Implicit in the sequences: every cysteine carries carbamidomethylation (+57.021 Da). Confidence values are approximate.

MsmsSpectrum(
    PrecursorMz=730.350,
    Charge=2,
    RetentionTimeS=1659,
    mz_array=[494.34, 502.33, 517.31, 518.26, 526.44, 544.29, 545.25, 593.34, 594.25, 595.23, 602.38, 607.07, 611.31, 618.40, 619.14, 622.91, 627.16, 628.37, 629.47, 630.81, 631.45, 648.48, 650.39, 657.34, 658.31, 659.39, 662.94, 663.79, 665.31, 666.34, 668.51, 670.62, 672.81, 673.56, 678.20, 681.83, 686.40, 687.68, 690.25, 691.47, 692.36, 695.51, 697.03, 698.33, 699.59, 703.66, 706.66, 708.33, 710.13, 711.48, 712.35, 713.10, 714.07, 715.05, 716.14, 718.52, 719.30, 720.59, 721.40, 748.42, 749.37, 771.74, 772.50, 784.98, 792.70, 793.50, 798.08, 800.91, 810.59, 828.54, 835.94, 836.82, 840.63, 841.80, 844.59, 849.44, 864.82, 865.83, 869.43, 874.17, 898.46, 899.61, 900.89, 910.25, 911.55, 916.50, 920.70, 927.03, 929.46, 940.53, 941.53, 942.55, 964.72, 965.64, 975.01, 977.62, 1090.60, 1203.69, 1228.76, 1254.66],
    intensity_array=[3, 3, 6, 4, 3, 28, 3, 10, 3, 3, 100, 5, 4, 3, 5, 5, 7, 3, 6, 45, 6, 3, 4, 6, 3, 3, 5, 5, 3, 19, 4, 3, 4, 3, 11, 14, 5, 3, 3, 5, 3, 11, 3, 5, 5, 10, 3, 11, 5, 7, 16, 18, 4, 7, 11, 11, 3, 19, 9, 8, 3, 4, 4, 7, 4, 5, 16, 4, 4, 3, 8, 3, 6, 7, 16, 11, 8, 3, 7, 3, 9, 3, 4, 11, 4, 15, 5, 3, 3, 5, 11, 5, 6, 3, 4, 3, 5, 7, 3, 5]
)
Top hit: GAAGP[Oxidation]P[Oxidation]GATGFP[Oxidation]GAAGR
Confidence: favoured
Neutral mass: 1458.685 Da
Peak assignments: 544.29 y6 | 545.25 y6+i | 593.34 b8-H2O or y13-H2O^2 | 602.38 y13^2 | 611.31 b8 | 630.81 y14^2 | 666.34 y15^2 | 691.47 y7 | 712.35 b9 | 748.42 y8 | 749.37 y8+i | 849.44 y9 | 898.46 b11-H2O | 899.61 b11-H2O+i | 916.50 b11 | 1090.60 y12 | 1203.69 y13

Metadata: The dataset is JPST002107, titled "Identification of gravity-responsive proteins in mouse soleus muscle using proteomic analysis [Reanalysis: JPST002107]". Origin (species): Mus musculus. Proteomic study of mouse soleus muscle under altered gravity (spaceflight, hypergravity and hindlimb unloading) to find gravity-responsive proteins linked to muscle and bone loss. Muscles from male C57BL/6J mice were analysed against matched controls, and soluble and insoluble protein fractions appear to have been measured separately. The protease here was trypsin. Fragmentation was carried out by CID, with LTQ Orbitrap Elite as the instrument. Fragment m/z values are accurate only to about 0.5.